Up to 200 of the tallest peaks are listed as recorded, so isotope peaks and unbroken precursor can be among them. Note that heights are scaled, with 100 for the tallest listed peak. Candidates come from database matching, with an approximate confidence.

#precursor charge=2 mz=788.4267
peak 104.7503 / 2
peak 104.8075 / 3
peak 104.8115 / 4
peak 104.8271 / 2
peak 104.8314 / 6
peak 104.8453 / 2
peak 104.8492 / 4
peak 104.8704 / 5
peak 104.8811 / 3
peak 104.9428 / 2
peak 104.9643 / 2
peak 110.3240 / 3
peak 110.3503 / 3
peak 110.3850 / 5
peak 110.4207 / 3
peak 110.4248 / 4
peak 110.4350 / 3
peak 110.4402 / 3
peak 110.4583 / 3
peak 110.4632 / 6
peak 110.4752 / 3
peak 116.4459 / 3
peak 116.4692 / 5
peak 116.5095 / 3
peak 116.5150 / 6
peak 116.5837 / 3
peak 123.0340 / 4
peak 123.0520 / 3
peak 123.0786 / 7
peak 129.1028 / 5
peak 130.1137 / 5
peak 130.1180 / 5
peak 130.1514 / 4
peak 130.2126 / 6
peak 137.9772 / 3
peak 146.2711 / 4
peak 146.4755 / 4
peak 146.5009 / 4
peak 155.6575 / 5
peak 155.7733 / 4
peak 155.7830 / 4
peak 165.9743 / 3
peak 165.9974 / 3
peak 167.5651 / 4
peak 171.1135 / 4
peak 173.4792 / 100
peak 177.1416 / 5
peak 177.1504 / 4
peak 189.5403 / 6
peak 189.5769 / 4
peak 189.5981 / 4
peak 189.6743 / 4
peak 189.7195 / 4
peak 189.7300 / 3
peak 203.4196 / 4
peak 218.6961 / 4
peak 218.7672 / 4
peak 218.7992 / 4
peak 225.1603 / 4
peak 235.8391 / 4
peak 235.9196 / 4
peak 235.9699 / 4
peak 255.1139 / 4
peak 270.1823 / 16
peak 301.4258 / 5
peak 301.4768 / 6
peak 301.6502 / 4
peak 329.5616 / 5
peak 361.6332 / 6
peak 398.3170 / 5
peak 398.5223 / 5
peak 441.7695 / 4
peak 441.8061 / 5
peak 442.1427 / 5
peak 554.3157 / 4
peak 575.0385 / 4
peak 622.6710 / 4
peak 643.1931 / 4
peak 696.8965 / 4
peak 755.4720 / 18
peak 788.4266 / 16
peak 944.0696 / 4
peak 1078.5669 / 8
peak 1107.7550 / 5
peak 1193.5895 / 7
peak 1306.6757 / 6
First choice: GLVLDYC[Carbamidomethyl]PAVLVEK - highly likely
PTMs: carbamidomethylation on C7
Theoretical neutral mass: 1574.8378 Da
Mass error: +0.7 ppm
Explained intensity: 16%
From protein: Glu/Leu/Phe/Val dehydrogenase family protein (DVU_0964, Q72DG5)
Location: 888-901
Protein's organism: Nitratidesulfovibrio vulgaris
Peak assignments: 755.4720 y_7, 1078.5669 y_9, 1193.5895 y_10, 1306.6757 y_11, 171.1135 b_2, 270.1823 b_3, 129.1028 y_1-H2O, 788.4266 parent^2

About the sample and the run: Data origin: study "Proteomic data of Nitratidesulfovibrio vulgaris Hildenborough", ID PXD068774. Material from Nitratidesulfovibrio vulgaris str. Hildenborough was analysed. Experimental condition: strain: Hildenborough DSM 644; material: whole cell pellet; treatment: no sulfamethoxazole; dose: 0 µM; medium: hydrogen, acetate, sulfate; time: day 31, late stationary phase; extract: tryptic digest of crude extract. Enzyme: trypsin. Instrument = Orbitrap Fusion; fragmentation = HCD.